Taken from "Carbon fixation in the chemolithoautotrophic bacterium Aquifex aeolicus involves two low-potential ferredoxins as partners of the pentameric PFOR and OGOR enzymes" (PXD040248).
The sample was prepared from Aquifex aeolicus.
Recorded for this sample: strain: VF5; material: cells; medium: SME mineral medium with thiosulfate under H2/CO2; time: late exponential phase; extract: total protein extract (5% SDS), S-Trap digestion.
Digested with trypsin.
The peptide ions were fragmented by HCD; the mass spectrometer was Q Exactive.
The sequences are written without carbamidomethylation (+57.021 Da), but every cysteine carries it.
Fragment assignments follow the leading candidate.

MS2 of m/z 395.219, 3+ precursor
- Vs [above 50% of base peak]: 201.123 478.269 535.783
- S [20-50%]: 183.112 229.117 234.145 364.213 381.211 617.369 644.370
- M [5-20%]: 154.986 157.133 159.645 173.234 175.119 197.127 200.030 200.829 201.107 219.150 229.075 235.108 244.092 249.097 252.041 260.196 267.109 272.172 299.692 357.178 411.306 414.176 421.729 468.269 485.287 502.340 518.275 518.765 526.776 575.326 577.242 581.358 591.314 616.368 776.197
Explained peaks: 175.119 (y1); 201.123 (a2); 229.117 (b2); 272.172 (y2); 299.692 (y5^2+); 364.213 (y6^2+); 421.729 (y7^2+); 468.269 (y4-NH3); 478.269 (y8^2+); 526.776 (y9-H2O^2+); 535.783 (y9^2+)
Shortlist:
- LDLDELGRPR 99%
Elemental formula: C50H86N16O17 | Share of listed intensity explained: 50% | Bonds covered: 7 of 9 | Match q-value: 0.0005 | Organism: Aquifex aeolicus | Precursor neutral mass: 1182.635 Da | Order not shown by the fragments: L6-R8